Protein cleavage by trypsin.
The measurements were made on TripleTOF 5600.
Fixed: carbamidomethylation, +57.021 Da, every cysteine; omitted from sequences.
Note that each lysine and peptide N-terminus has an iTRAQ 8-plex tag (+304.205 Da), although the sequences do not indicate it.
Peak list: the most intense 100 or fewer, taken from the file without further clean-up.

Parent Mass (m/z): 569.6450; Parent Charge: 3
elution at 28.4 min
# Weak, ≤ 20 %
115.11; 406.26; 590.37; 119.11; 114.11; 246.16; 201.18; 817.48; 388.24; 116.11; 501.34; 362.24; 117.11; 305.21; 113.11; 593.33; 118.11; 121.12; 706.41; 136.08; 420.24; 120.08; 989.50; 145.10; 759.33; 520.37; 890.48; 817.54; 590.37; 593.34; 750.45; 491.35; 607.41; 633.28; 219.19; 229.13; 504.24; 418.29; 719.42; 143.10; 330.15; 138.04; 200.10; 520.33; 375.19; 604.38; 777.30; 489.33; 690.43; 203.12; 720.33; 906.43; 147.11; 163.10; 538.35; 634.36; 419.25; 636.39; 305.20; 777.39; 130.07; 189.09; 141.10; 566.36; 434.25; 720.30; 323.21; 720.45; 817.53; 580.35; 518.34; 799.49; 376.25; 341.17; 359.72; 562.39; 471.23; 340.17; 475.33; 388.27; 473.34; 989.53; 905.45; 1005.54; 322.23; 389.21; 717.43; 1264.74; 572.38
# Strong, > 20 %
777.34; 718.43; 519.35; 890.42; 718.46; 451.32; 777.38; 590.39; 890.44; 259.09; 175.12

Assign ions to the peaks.
113.11 (reporter); 114.11 (reporter); 115.11 (reporter); 116.11 (reporter); 117.11 (reporter); 118.11 (reporter); 119.11 (reporter); 121.12 (reporter); 175.12 (y(1)); 229.13 (y(2)-NH3); 246.16 (y(2)); 305.21 (tag ion); 375.19 (y(3)); 406.26 (b(1)); 491.35 (a(2)); 501.34 (b(2)-H2O); 504.24 (y(4)); 519.35 (b(2)); 562.39 (a(3)); 572.38 (b(3)-H2O); 590.37 (b(3)); 633.28 (y(5)); 718.43 (b(4)); 720.33 (y(6)); 759.33 (y(7)-H2O); 777.34 (y(7)); 799.49 (b(5)-H2O); 890.42 (y(8)); 989.50 (y(9))

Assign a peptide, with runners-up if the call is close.
TLAQVIGSEEEAR
Reliability: 0.99

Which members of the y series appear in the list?
y1, y2, y3, y4, y5, y6, y7, y8 and y9.

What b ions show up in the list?
b1, b2, b3 and b4.

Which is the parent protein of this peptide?
MORF/ORRM1/DAG-like MORF domain-containing protein (Ahy_B04g069117, A0A444ZBR6), residues 126 to 138; number of other genes with the same peptide: 2.

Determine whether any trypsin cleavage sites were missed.
The peptide contains none.